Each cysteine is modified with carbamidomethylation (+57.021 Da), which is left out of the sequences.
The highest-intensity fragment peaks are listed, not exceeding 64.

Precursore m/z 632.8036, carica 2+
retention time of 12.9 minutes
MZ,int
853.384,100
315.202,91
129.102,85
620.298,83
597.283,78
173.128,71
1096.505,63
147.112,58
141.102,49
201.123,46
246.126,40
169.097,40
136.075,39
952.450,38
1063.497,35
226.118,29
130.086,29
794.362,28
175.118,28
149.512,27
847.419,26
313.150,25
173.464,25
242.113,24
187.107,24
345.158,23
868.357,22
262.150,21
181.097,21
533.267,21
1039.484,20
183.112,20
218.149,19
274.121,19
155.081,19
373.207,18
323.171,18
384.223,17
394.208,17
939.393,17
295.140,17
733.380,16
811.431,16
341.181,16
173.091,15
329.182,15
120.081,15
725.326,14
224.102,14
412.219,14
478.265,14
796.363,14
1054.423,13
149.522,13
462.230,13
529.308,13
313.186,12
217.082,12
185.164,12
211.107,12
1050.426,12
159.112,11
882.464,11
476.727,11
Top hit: APGSVGACSYPAK
ID confidence: confident, 99%
PTMs: only the fixed ones
Formula: C54H85N15O18S
Calculated mass: 1263.5918 Da
Mass error: +0.7 ppm
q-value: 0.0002
Marked peaks:
| m/z | ion |
|---|---|
| 129.102 | y1-H2O |
| 130.086 | y1-NH3 |
| 136.075 | imm Y |
| 141.102 | a2 |
| 147.112 | y1 |
| 155.081 | PG internal |
| 159.112 | SV-CO internal |
| 169.097 | b2 |
| 187.107 | SV internal |
| 201.123 | y2-NH3 |
| 218.149 | y2 |
| 224.102 | PGS-H2O internal |
| 226.118 | b3 |
| 242.113 | PGS internal |
| 295.140 | b4-H2O |
| 313.150 | b4 |
| 315.202 | y3 |
| 341.181 | PGSV internal |
| 384.223 | a5 |
| 394.208 | b5-H2O |
| 412.219 | b5 |
| 476.727 | y9(2+) |
| 478.265 | y4 |
| 597.283 | y12(2+) |
| 725.326 | y6 |
| 796.363 | y7 |
| 853.384 | y8 |
| 952.450 | y9 |
| 1039.484 | y10 |
| 1096.505 | y11 |

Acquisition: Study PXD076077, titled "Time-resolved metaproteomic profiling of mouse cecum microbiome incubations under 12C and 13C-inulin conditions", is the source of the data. Proteins were cut into peptides with trypsin. Data were collected with HCD fragmentation on Orbitrap Fusion.